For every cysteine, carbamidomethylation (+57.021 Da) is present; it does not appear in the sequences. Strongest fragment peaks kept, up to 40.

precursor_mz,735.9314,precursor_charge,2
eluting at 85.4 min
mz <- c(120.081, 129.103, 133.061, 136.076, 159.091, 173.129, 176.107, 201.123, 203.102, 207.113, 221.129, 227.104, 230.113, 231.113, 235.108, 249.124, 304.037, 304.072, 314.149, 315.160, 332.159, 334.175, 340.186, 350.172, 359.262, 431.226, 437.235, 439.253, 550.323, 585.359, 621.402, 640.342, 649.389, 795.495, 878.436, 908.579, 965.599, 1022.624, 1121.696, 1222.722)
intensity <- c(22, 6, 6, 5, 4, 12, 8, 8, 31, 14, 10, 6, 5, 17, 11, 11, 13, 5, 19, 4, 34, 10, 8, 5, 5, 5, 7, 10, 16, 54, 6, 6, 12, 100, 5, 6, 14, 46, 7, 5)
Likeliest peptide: FTTVGGIPLPELVK
Confidence in the match: 0.99
Formula: C70H115N15O19; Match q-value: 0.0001; Protein: L-lactate dehydrogenase (MDH, A0A125YSM5); Protein positions: 381-394; Organism: Toxoplasma gondii; Neutral mass: 1469.848 Da; Residues the ladder does not order: F1-T2, P8-L9, P10-E11, L12-K14
Ions assigned: y7 at 795.495 | y5 at 585.359 | y10 at 1022.624 | b3-H2O at 332.159 | int TT at 203.102 | immonium F at 120.081 | b2-H2O at 231.113 | int PLPEL at 550.323 | y9 at 965.599 | int TV-CO at 173.129 | int PLPELV at 649.389 | b2 at 249.124 | int PELV at 439.253 | a2 at 221.129 | int TV at 201.123 | int LPE at 340.186 | int PLPE at 437.235 | y11 at 1121.696 | y1-H2O at 129.103 | int PE at 227.104 | y8 at 908.579 | y12 at 1222.722 | b4-H2O at 431.226 | b3 at 350.172 | y3 at 359.262

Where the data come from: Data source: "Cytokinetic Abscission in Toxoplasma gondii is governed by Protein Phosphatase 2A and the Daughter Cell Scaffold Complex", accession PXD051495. The sample was prepared from Toxoplasma gondii. The study characterizes a predicted protein phosphatase 2A complex (PP2A-2) and Daughter Cell Scaffold proteins needed for cytokinetic abscission in Toxoplasma gondii tachyzoites. Co-immunoprecipitation of epitope-tagged PP2A-A2 (myc) and PP2A-C2 (Ty) from conditional knockdown strains, with the parental DiCre strain as control, was analysed by mass spectrometry to find interacting partners, in one biological replicate; the soluble input fraction was also analysed. The sample was digested using trypsin. Measured on Q Exactive HF.